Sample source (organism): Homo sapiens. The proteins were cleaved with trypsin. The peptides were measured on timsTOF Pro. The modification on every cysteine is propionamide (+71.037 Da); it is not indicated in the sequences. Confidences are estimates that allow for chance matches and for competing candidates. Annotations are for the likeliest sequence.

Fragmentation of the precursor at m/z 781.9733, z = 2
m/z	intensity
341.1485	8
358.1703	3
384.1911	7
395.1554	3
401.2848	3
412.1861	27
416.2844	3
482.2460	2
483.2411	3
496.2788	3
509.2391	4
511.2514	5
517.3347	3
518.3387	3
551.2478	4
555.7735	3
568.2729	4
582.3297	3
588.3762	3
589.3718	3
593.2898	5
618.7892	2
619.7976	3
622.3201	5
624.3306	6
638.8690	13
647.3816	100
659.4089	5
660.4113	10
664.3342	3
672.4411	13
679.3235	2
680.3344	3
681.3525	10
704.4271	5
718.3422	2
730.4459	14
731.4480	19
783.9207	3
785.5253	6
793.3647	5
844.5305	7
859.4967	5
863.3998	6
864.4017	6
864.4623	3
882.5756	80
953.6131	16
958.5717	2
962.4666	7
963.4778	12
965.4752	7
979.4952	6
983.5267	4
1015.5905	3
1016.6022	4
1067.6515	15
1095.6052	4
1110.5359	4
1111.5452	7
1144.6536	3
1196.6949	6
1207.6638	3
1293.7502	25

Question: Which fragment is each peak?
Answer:
y3	401.2848
y6	672.4411
y7	785.5253
y8	882.5756
y9	953.6131
y10	1067.6515
y11	1196.6949
y12	1293.7502
y12^2	647.3816
b5	496.2788
b7	681.3525
y12-NH3^2	638.8690
b6-NH3	593.2898
b7-NH3	664.3342
b12-H2O	1144.6536
int(PENAPI)	622.3201

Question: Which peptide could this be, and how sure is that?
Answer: VGIPENAPIGTLLLR (99%)